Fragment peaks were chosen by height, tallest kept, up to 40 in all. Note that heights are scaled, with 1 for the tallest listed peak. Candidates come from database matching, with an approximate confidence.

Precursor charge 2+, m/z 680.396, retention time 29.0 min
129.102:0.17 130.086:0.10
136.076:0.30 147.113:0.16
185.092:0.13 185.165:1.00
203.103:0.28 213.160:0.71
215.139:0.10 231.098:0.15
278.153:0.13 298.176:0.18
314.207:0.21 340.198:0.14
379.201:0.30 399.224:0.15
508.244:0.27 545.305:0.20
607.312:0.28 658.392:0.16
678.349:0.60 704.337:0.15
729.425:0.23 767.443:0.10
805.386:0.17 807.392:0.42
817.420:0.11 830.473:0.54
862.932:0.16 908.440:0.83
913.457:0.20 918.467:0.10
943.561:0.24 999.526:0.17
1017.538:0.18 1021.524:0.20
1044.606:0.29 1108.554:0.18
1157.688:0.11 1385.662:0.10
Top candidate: TTLTLTAIAQAQK [0.99]
Calculated mass: 1358.7769 Da
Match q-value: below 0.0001
Protein match: Protein RecA (recA, B2UPW5)
Protein positions: 85-97
Precursor neutral mass: 1358.777 Da
Annotation: [(129.10, "y1-H2O+"), (130.09, "y1-NH3+"), (147.11, "y1+"), (185.09, "b2-H2O+"), (203.10, "b2+"), (298.18, "b3-H2O+"), (399.22, "b4-H2O+"), (545.31, "y5+"), (658.39, "y6+"), (729.43, "y7+"), (830.47, "y8+"), (943.56, "y9+"), (1044.61, "y10+"), (1157.69, "y11+")]
Apparently also in the isolation window: LVTPNKNYSITEAVETMK/3 at m/z 680.02, with b2+ 213.16, y2+ 278.15, b3+ 314.21, y3+ 379.20, y4+ 508.24, y5+ 607.31, y6+ 678.35, b7+ 767.44, y7+ 807.39, y8+ 908.44, b9+ 1017.54, y9+ 1021.52, y10+ 1108.55, y12+ 1385.66

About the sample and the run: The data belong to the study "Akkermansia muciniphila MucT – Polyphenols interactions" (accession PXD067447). Sample origin: Akkermansia muciniphila ATCC BAA-835. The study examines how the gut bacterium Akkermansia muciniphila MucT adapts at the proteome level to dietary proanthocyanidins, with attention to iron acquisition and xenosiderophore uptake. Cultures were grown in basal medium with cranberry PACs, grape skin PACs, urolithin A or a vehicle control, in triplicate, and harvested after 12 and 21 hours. The sample: strain: MucT (ATCC BAA-835); material: cells; medium: basal medium; treatment: vehicle control; time: 12 h. Proteins were cut into peptides with trypsin. Acquisition: HCD on Orbitrap Exploris 480.